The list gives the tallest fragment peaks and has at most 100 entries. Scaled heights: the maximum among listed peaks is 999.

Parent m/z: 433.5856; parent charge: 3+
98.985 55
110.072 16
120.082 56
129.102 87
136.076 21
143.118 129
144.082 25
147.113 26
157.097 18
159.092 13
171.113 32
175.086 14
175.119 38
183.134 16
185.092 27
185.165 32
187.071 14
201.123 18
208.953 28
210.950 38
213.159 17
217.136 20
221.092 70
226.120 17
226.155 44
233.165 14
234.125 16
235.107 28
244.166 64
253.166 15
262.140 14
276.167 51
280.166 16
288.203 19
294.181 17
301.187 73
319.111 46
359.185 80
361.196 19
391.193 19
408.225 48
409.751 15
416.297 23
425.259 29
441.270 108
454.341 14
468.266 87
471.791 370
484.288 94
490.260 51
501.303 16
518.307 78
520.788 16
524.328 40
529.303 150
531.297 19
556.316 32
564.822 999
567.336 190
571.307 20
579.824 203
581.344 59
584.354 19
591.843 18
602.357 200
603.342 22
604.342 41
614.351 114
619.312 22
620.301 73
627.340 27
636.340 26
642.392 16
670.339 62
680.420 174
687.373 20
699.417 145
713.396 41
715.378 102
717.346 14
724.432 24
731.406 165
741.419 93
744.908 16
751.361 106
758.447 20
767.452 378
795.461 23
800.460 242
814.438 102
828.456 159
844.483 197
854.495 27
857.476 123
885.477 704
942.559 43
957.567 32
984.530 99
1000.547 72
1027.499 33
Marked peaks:
y1 147.113
y2 244.166
y3 301.187
y5 501.303
y6 602.357
y7 758.447
y9++ 471.791
y10++ 529.303
y11++ 564.822
y12++ 614.351
b2 171.113
b9 885.477
y1-H2O 129.102
y2-H2O 226.155
y7-NH3 741.419
y10-NH3++ 520.788
a2 143.118
Candidate sequences: {"AVADAIRTSLGPK": "99%"}
Modified residues: none; Elemental formula: C56H99N17O18; Monoisotopic mass: 1297.7354 Da; Precursor error: -0.3 ppm; Matched intensity: 40%; Bonds covered: 11 of 12; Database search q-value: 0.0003; Organism: Mus musculus; Order not shown by the fragments: A5-I6

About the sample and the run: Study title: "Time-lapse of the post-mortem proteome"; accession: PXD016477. The material is from Mus musculus. Sample conditions: strain: CBB6F1; material: mandible (dentary); genotype: wild type; treatment: post-mortem at 21 °C; time: 24 h post-mortem. Proteolytic enzyme: trypsin. The instrument in this experiment was Q Exactive.